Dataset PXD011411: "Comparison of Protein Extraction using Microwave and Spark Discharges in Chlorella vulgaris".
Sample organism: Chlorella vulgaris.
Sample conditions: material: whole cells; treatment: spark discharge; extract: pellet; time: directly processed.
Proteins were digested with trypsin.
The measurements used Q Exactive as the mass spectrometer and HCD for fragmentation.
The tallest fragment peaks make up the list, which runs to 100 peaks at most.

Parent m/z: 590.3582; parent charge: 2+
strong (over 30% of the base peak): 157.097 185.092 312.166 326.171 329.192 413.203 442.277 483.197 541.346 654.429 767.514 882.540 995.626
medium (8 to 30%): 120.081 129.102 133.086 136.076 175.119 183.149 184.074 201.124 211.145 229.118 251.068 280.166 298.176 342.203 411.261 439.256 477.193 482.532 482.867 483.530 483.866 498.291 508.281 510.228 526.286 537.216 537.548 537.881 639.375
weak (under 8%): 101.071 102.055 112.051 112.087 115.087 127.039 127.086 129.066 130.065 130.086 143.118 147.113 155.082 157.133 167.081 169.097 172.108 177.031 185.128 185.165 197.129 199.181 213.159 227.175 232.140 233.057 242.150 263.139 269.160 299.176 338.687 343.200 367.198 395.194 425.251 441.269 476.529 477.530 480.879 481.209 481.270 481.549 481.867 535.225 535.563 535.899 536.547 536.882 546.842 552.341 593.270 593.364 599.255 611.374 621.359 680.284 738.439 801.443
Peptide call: SPLDLLVLPGR, probability 99%
PTMs: none
Formula: C54H94N14O15
Error: -0.4 ppm
Cleavages seen: 10 of 10
Source protein: Uncharacterized protein (D9Q98_010144, A0A9D4YWD8)
Location: 54-64
Organism: Chlorella vulgaris
Order taken from the database: none
Peaks accounted for: imm(R-NH3) = 112.087, int PG-CO = 127.086, int PG = 155.082, a(2) = 157.097, b(2)-H2O = 167.081, y(1) = 175.119, int PL-CO = 183.149, b(2) = 185.092, int LV-CO = 185.165, int LL-CO = 199.181, int LD-CO = 201.124, int PL = 211.145, int LV = 213.159, int LL = 227.175, int LD = 229.118, y(2) = 232.140, b(3)-H2O = 280.166, b(3) = 298.176, y(3)-NH3 = 312.166, int PLD = 326.171, y(3) = 329.192, int LDL = 342.203, b(4)-H2O = 395.194, b(4) = 413.203, y(4)-NH3 = 425.251, int PLDL = 439.256, int DLLV = 441.269, y(4) = 442.277, a(5) = 498.291, b(5)-H2O = 508.281, b(5) = 526.286, y(5) = 541.346, y(10)++ = 546.842, int PLDLL = 552.341, a(6) = 611.374, b(6)-H2O = 621.359, b(6) = 639.375, y(6) = 654.429, b(7) = 738.439, y(7) = 767.514, y(8) = 882.540, y(9) = 995.626